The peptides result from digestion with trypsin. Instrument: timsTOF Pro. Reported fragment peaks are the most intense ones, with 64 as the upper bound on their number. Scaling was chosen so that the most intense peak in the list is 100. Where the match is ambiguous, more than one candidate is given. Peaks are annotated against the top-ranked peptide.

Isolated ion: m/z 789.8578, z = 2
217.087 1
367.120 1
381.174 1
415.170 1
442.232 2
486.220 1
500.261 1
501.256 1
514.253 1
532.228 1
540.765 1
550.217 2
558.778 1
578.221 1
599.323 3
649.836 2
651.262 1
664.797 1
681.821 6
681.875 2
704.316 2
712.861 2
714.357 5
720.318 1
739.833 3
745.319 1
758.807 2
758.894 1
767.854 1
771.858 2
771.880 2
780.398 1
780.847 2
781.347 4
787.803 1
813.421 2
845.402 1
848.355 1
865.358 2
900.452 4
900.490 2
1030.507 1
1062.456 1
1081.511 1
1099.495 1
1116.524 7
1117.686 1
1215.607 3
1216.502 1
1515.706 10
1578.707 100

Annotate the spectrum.
500.261 is y4, 599.323 is y5 +V, 714.357 is y6 +D, 813.421 is y7 +V, 900.452 is y8 +S, 1116.524 is y10 +SE, 558.778 is y10++, 1215.607 is y11 +V, 681.821 is y12++ +M[+15.9949], 550.217 is b5, 865.358 is b8 +ESV, 1216.502 is b11 +DVH, 1099.495 is y10-NH3, 486.220 is b5-CH4SO, 780.847 is p-H2O++, 781.347 is p-NH3++, 1578.707 is p

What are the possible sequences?
TDM[+15.9949]VSESVDVHTSR (confident)

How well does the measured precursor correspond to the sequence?
The computed m/z is 789.8569; the error is therefore +1.2 ppm.

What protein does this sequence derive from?
Si:ch211-183d21.1 (si:ch211-183d21.1, A0A8C7NQC9, Oncorhynchus mykiss), residues 253 to 266; it is shared, with other genes numbering 1.